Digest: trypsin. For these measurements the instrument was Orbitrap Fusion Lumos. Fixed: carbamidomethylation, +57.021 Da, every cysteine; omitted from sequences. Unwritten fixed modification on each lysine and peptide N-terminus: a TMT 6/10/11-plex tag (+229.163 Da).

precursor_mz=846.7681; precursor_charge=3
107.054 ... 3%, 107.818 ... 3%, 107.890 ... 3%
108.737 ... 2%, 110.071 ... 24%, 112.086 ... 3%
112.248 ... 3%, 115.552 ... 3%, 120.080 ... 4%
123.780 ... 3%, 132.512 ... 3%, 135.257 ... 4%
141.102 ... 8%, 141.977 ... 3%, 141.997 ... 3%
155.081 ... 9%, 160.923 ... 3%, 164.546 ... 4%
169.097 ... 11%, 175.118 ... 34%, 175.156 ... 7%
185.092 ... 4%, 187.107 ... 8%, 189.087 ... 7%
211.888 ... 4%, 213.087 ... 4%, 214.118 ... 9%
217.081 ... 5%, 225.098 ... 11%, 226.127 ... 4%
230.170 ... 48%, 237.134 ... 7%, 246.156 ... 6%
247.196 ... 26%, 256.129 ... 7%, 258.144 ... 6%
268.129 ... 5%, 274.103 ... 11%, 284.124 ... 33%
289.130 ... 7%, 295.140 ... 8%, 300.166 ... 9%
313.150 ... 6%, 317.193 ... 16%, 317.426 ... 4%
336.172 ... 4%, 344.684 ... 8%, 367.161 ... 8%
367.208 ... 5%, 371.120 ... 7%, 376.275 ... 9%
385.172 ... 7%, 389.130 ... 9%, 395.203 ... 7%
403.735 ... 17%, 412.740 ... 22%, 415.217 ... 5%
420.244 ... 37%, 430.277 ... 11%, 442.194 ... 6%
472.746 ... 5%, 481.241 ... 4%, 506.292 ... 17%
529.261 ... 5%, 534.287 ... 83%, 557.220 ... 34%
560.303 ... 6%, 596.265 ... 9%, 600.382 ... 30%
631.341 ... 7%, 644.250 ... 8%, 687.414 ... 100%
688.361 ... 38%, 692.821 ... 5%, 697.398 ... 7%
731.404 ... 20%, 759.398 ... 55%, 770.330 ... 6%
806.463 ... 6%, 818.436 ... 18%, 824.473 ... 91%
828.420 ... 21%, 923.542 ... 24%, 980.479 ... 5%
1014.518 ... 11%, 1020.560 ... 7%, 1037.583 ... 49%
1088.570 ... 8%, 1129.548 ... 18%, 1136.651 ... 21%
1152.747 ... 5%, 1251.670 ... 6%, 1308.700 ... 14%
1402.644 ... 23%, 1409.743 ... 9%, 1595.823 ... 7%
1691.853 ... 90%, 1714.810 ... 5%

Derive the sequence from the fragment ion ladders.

Precursor m/z = 846.7681, charge = 3+, neutral mass = 2537.282 Da.

y ions: C-terminus first, starting mass water plus a proton (19.018):
y1 175.118: +156.100 = R
y2 246.156: +71.038 = A
y3 317.193: +71.037 = A
y4 430.277: +113.084 = L/I
y6 600.382: +170.105 = a gap that could be A + V, or G + L/I
y7 687.414: +87.032 = S
y8 824.473: +137.059 = H
y9 923.542: +99.069 = V
y10 1037.583: +114.041 = N
y11 1136.651: +99.068 = V
y12 1251.670: +115.019 = D
y13 1308.700: +57.030 = G
y14 1409.743: +101.043 = T
y? 1595.823: +186.080 = a gap that could be W, or A + D, or E + G
Step from the last y ion to MH+: 942.47 = residues left unassigned

b ions in order from the N-terminus, measured from a proton (1.007):
b1 420.244: +419.237 = W(+3.99) with the terminal +229.16
b2 534.287: +114.043 = N
b3 631.341: +97.054 = P
b4 688.361: +57.020 = G
b5 759.398: +71.037 = A
b? 1014.518: +255.120 = residues left unassigned
b? 1129.548: +115.030 = D
b? 1402.644: +273.096 = a gap that could be C(+57.02) + L/I, or S + W
b? 1714.810: +312.166 = residues left unassigned

Between the cleavages of b 759.398 and y 1595.823, by the precursor mass: 184.08 = a gap that could be P + S
Between the cleavages of b 1014.518 and y 1595.823, by the precursor mass: 71.04 = A

The steps fix W(kyn)NPGA[184.08 Da]ADTGDVNVHS[170.105 Da]LAAR, where a mass stands for residues that they leave open. Each L may be isoleucine.

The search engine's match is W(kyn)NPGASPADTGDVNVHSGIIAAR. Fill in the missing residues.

184.08 Da is SP, whose residues add up to 184.085.
170.105 Da is GI, whose residues add up to 170.106.
Peptide mass: 2537.283 Da (calculated).

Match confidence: 90%
Labelled peaks:
110.071  immonium H
112.086  immonium R-NH3
141.102  int(PA-CO)
155.081  int(PG)
169.097  int(PA)
175.118  y1
185.092  int(SP)
189.087  int(DT-CO)
214.118  int(VN)
217.081  int(DT)
225.098  int(HS)
230.170  tag ion
237.134  int(VH)
246.156  y2
256.129  int(ASP)
258.144  int(SGI)
274.103  int(DTG)
284.124  int(PAD)
300.166  y3-NH3
313.150  int(PGAS)
317.193  y3
385.172  int(PADT)
389.130  int(DTGD)
395.203  int(HSGI)
403.735  y8-H2O^2
412.740  y8^2
420.244  b1
430.277  y4
442.194  int(PADTG)
481.241  int(PGASPA)
506.292  a2
534.287  b2
557.220  int(PADTGD)
600.382  y6
631.341  b3
687.414  y7
688.361  b4
731.404  a5
759.398  b5
806.463  y8-H2O
824.473  y8
828.420  b6-H2O
923.542  y9
1014.518  b8
1020.560  y10-NH3
1037.583  y10
1129.548  b9
1136.651  y11
1251.670  y12
1308.700  y13
1402.644  b12
1409.743  y14
1595.823  y16
1714.810  b15